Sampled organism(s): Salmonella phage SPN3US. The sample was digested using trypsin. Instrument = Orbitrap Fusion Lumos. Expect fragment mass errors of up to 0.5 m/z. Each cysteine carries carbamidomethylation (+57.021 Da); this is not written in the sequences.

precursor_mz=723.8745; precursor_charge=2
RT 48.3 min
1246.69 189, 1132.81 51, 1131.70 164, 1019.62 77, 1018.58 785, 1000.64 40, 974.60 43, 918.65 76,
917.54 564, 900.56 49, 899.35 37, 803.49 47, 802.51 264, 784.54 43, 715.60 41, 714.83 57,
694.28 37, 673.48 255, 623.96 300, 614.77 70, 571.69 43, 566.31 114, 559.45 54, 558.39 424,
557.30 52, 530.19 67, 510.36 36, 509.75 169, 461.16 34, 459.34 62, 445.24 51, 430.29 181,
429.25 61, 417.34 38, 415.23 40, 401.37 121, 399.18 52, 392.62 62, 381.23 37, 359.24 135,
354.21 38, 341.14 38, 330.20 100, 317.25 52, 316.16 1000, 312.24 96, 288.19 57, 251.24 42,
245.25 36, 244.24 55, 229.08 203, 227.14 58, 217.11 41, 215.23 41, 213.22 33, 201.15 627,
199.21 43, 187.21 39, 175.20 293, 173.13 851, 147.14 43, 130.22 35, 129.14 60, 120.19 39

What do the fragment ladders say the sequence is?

Precursor at m/z 723.8745 and 2+, hence neutral mass 1445.734 Da.

The y series goes from the C-terminus, and its starting value is water plus a proton (19.018):
y1 175.20: +156.18 = R
y3 359.24: +184.04 = possibly A + L/I, or P + S
y4 430.29: +71.05 = A
y5 558.39: +128.10 = K/Q
y6 673.48: +115.09 = D
y7 802.51: +129.03 = E
y8 917.54: +115.03 = D
y9 1018.58: +101.04 = T
y10 1131.70: +113.12 = L/I
y11 1246.69: +114.99 = D
The whole peptide (MH+) lies 200.05 above the last y ion, matching possibly A + E, or L/I + S, or T + V

b series read N-terminus first; origin at a proton (1.007):
b2 201.15: +200.14 = possibly A + E, or L/I + S, or T + V
b3 316.16: +115.01 = D
b4 429.25: +113.09 = L/I

Result: (200.14 Da)DLTDED(K/Q)A(184.04 Da)R, incomplete where a mass is shown. L is written for L/I.

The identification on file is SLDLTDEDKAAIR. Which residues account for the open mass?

SL weighs 200.116, for the gap of 200.14.
AI weighs 184.121, for the gap of 184.04.
The whole peptide comes to 1445.736 Da, against 1445.734 measured.

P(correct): 99%
Peak identities: a2+ = 173.13 | y1+ = 175.20 | b2+ = 201.15 | b3+ = 316.16 | y3+ = 359.24 | a4+ = 401.37 | b4+ = 429.25 | y4+ = 430.29 | y8++ = 459.34 | y5+ = 558.39 | y5+ isotope = 559.45 | y10++ = 566.31 | y11++ = 623.96 | y6+ = 673.48 | y7-H2O+ = 784.54 | y7+ = 802.51 | y7+ isotope = 803.49 | y8-NH3+ = 900.56 | y8+ = 917.54 | y8+ isotope = 918.65 | y9+ = 1018.58 | y9+ isotope = 1019.62 | y10+ = 1131.70 | y10+ isotope = 1132.81 | y11+ = 1246.69